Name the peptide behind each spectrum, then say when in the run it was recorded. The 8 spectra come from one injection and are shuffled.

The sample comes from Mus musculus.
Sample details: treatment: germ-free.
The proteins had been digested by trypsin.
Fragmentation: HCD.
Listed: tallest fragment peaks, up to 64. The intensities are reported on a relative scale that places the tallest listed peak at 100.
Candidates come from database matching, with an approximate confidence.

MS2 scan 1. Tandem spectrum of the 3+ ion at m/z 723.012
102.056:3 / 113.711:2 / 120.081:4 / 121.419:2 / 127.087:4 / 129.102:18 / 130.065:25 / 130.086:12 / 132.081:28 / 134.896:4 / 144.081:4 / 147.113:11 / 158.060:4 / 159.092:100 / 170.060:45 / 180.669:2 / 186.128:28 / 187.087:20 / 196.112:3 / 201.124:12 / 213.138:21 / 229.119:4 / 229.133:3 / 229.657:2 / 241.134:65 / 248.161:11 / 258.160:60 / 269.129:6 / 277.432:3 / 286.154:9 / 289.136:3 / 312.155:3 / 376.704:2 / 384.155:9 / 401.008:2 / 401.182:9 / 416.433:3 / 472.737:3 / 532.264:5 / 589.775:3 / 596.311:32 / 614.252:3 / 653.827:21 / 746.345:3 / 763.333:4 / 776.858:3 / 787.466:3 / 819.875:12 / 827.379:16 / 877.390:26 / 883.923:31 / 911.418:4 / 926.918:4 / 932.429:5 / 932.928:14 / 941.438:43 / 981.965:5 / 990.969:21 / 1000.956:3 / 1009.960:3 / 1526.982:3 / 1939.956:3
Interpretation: WVDLTMDDIRRMEEETK - 99%
Assignments: imm. E (102.06); y1-H2O (129.10); y1-NH3 (130.09); y1 (147.11); imm. W (159.09); internal DL-CO (201.12); internal DL (229.12); y2 (248.16); a2 (258.16); b2 (286.15); b3 (401.18); y9^2+ (596.31); y10^2+ (653.83); y12^2+ (776.86); y13^2+ (827.38); y14^2+ (883.92); y15-H2O^2+ (932.43); y15-NH3^2+ (932.93); y15^2+ (941.44); y16-H2O^2+ (981.97); y16^2+ (990.97)
RT: 59.0 min

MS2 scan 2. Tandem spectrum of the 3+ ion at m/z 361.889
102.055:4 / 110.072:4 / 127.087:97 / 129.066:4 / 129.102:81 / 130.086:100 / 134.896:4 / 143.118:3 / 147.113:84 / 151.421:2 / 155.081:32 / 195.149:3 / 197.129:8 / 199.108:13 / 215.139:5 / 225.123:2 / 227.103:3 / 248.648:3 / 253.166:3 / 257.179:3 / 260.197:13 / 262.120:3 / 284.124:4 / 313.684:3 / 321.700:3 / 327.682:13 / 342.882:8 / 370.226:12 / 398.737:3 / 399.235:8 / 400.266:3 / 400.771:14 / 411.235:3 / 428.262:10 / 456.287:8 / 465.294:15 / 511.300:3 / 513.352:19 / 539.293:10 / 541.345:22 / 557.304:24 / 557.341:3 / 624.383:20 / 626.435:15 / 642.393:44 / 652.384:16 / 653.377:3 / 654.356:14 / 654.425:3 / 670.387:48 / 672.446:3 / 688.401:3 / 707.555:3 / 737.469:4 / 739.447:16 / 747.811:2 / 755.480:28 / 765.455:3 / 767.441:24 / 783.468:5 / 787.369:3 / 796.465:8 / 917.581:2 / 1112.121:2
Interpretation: GPEIRTGLIK - 99%
Assignments: imm. E (102.06); a2 (127.09); y1-H2O (129.10); y1-NH3 (130.09); y1 (147.11); b2 (155.08); internal PE-CO (199.11); internal PE (227.10); y2 (260.20); b3 (284.12); b6^2+ (327.68); y9^3+ (342.88); internal EIR (399.24); y7^2+ (400.77); internal IRTG (428.26); y8-H2O^2+ (456.29); y8^2+ (465.29); b6 (654.36)
RT: 25.8 min

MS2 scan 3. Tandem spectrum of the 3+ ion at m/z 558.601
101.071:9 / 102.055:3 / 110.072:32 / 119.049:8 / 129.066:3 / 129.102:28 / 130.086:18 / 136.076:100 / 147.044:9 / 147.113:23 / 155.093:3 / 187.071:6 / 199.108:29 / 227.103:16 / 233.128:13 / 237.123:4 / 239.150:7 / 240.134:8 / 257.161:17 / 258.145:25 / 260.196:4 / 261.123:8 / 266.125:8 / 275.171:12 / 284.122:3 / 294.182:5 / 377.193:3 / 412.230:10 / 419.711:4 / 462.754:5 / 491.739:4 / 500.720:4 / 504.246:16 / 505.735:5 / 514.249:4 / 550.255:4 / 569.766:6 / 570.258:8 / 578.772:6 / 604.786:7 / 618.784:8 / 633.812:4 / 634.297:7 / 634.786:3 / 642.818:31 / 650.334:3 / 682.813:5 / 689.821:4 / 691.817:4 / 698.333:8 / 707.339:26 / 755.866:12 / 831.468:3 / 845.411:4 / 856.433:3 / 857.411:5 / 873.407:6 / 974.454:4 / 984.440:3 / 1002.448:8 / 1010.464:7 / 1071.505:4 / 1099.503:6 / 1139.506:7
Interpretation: YPEGSSEERQVHQK - 99%
Assignments: imm. Q (101.07); imm. E (102.06); imm. H (110.07); y1-H2O (129.10); y1-NH3 (130.09); imm. Y (136.08); y1 (147.11); internal EG (187.07); internal PE-CO (199.11); internal PE (227.10); a2 (233.13); y2-H2O (257.16); y2-NH3 (258.15); b2 (261.12); internal HQ (266.13); y2 (275.17); internal PEG (284.12); y3 (412.23); y7^2+ (462.75); y13^3+ (504.25); y11-H2O^2+ (633.81); y11^2+ (642.82); y12-H2O^2+ (698.33); y12^2+ (707.34); y13^2+ (755.87)
RT: 11.4 min

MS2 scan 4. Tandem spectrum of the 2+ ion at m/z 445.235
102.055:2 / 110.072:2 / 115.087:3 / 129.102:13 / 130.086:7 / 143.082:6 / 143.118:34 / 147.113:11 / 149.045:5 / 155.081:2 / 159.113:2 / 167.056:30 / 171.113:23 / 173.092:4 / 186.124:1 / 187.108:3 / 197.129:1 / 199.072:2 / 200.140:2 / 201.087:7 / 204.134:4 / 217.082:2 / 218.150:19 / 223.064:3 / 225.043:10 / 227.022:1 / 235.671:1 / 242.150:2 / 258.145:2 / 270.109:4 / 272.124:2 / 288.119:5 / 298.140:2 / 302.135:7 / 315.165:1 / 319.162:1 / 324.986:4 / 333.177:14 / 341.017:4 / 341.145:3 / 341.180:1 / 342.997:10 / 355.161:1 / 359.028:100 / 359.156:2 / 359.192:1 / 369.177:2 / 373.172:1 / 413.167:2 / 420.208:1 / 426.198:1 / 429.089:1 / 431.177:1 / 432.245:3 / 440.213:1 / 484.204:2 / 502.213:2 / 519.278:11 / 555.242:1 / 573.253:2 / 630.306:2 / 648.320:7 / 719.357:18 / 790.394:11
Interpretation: VAAESVDAK - 99%
Assignments: imm. E (102.06); y1-H2O (129.10); y1-NH3 (130.09); a2 (143.12); y1 (147.11); b2 (171.11); y2-H2O (200.14); y2 (218.15); b3 (242.15); internal AES-H2O (270.11); internal AAE (272.12); internal AES (288.12); internal SVD (302.14); y3-H2O (315.17); y3 (333.18); internal AAES (359.16); internal SVDA (373.17); internal ESVD (431.18); y4 (432.25); b5-H2O (440.21); y5 (519.28); y6-H2O (630.31); y6 (648.32); y7 (719.36); y8 (790.39)
RT: 9.0 min

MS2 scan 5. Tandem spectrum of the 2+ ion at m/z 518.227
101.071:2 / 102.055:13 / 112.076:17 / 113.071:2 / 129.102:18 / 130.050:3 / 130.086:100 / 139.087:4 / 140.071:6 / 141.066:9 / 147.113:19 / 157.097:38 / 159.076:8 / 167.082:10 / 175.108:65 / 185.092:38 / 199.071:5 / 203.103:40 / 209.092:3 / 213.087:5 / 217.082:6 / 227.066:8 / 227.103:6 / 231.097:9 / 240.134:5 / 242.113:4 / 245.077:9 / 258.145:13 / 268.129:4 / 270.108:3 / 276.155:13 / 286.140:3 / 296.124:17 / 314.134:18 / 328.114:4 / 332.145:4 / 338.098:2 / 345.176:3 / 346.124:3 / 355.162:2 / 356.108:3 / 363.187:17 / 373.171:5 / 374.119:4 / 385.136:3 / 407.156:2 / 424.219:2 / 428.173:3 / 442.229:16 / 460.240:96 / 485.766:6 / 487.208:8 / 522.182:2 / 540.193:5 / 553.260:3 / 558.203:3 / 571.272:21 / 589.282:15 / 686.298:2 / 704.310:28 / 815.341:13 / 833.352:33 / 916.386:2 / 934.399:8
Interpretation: TTEDEPSEK - 99%
Assignments: imm. E (102.06); y1-H2O (129.10); y1-NH3 (130.09); y1 (147.11); a2 (175.11); b2-H2O (185.09); internal SE-H2O (199.07); b2 (203.10); internal EP-H2O (209.09); internal TE-H2O (213.09); internal SE (217.08); internal ED-H2O (227.07); internal EP (227.10); internal TE (231.10); internal ED (245.08); y2-H2O (258.15); y2 (276.16); y5-H2O^2+ (286.14); b3-H2O (314.13); internal TED-H2O (328.11); b3 (332.15); y3-H2O (345.18); internal TED (346.12); internal EDE-H2O (356.11); y3 (363.19); internal EDE (374.12); y4-H2O (442.23); y4 (460.24); b5-H2O (558.20); y5-H2O (571.27); y5 (589.28); y6-H2O (686.30); y6 (704.31); y7-H2O (815.34); y7 (833.35); y8-H2O (916.39); y8 (934.40)
RT: 5.9 min

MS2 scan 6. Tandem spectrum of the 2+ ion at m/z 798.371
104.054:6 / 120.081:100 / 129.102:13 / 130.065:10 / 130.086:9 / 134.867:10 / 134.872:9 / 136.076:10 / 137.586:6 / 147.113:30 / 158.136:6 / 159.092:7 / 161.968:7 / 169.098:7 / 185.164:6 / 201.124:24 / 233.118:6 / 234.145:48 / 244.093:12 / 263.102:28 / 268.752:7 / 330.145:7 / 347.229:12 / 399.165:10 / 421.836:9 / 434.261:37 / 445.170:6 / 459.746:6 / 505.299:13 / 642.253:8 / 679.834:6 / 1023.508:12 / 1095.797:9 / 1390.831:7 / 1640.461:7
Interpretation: [Gln->pyro-Glu]-QAFDQSSGTWASLSK - 99%
Assignments: imm. F (120.08); y1-H2O (129.10); y1-NH3 (130.09); y1 (147.11); imm. W (159.09); internal SL (201.12); y2 (234.15); internal DQ (244.09); internal FD (263.10); b3 (330.15); y3 (347.23); y4 (434.26); b4 (445.17); y5 (505.30); b6-H2O (642.25); y10 (1023.51)
RT: 54.8 min

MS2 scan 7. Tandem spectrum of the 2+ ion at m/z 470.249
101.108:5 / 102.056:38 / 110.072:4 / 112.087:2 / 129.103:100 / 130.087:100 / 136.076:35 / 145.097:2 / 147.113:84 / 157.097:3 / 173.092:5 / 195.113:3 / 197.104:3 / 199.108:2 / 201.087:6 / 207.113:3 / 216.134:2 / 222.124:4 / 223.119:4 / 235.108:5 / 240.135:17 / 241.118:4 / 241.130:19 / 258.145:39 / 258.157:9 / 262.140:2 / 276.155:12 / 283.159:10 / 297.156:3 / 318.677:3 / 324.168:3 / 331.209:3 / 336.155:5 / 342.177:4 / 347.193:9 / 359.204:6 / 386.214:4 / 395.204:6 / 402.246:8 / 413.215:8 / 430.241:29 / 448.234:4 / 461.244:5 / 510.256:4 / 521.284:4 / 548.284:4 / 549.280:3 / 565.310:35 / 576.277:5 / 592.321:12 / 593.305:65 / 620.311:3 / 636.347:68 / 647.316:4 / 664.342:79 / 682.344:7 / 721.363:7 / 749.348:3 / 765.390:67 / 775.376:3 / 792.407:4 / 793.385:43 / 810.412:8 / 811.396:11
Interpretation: TRTAYAEK - 99%
Assignments: imm. K (101.11); imm. E (102.06); imm. R-NH3 (112.09); y1-H2O (129.10); y1-NH3 (130.09); imm. Y (136.08); internal TA-CO (145.10); y1 (147.11); internal TA (173.09); internal AE (201.09); b4-NH3^2+ (207.11); internal AY (235.11); b2-NH3 (241.13); y2-H2O (258.15); b2 (258.16); y2 (276.16); b5^2+ (297.16); a3 (331.21); internal TAY (336.16); b3-NH3 (342.18); y3 (347.19); b3 (359.20); a4 (402.25); b4-NH3 (413.22); b4 (430.24); precursor-H2O^2+ (461.24); y4 (510.26); a5 (565.31); b5-NH3 (576.28); b5 (593.31); a6 (636.35); b6-NH3 (647.32); b6 (664.34); y6 (682.34); a7 (765.39); b7-H2O (775.38); b7 (793.39)
RT: 4.5 min

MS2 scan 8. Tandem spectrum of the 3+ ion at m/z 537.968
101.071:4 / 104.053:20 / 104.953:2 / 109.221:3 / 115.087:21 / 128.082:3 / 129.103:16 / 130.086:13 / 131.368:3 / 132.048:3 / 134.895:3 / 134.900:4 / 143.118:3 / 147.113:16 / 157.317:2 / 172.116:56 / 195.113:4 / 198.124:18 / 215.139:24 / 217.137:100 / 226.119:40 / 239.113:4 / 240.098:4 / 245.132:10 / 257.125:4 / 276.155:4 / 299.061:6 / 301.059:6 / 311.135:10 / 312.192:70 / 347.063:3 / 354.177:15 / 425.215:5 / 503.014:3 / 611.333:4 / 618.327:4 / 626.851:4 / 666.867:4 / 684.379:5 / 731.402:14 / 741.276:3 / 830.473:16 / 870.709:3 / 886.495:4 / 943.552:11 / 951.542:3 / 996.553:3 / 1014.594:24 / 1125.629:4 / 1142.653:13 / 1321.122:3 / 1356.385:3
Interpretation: MIPQQALVIRDAEK - 99%
Assignments: imm. Q (101.07); imm. M (104.05); y1-H2O (129.10); y1-NH3 (130.09); y1 (147.11); internal PQ-CO (198.12); a2 (217.14); internal PQ (226.12); b2 (245.13); internal QQ (257.13); y2 (276.16); internal PQQ (354.18); internal PQQA (425.22); y11-H2O^2+ (626.85); y12^2+ (684.38); y6 (731.40); y7 (830.47); y8 (943.55); y9 (1014.59); y10-NH3 (1125.63); y10 (1142.65)
RT: 38.2 min